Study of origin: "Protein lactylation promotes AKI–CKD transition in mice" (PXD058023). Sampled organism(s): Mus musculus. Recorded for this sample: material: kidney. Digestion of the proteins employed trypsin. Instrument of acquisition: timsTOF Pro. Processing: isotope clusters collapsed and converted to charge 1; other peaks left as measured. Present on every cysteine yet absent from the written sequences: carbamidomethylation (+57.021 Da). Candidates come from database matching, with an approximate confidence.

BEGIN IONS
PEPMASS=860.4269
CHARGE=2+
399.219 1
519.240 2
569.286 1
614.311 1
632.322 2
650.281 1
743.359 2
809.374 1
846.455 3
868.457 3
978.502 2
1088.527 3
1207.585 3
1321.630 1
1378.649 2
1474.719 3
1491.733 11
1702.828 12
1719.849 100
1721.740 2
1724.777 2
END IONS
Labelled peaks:
y4: 519.24
y5 +L: 632.32
y6 +K(hib): 846.46
y9 +TEM: 1207.59
y10 +N: 1321.63
y11 +G: 1378.65
y12 +I: 1491.73
b4: 399.22
b6 +NT: 614.31
b7 +E: 743.36
b9 +MK(hib): 1088.53
y12-NH3: 1474.72
parent: 1719.85
Peptide: LDIGNTEMK(hib)LEENK
Match confidence: 90%
Elemental formula: C72H122N18O28S
Mass error: -0.2 ppm
Matched intensity: 85%
Source protein: B-cell receptor-associated protein 31 (Bcap31, Q61335)
Protein's organism: Mus musculus
Measured neutral mass: 1718.839 Da